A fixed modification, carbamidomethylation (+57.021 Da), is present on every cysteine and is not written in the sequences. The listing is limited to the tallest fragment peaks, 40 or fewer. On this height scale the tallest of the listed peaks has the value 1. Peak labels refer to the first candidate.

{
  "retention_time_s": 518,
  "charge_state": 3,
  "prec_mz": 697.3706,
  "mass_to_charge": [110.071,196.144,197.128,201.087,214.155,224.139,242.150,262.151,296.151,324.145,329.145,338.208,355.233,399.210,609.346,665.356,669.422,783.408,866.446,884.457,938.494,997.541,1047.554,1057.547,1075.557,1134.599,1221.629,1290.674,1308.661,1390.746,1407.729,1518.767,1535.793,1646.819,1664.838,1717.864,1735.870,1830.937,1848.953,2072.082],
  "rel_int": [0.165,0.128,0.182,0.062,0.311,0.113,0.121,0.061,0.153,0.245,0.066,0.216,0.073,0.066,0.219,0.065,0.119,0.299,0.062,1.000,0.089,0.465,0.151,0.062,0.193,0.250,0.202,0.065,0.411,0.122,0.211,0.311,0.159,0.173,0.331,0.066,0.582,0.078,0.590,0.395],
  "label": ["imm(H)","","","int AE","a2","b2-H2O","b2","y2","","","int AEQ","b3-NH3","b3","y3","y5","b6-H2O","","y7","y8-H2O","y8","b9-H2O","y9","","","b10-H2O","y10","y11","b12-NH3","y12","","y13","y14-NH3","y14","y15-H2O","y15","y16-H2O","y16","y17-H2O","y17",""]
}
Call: QLLAEQVSSHITSSPLHSR (almost certain)
Formula: C89H148N28O30 | Precursor error: -0.8 ppm | Bond coverage: 14 of 18 | Observed mass: 2089.090 Da | Order not shown by the fragments: Q1-L2, P15-L16, S18-R19

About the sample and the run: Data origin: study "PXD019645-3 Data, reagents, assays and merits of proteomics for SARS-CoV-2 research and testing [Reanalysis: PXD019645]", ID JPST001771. The sample: material: cells. Proteins were digested with trypsin. The instrument used was Orbitrap Fusion Lumos.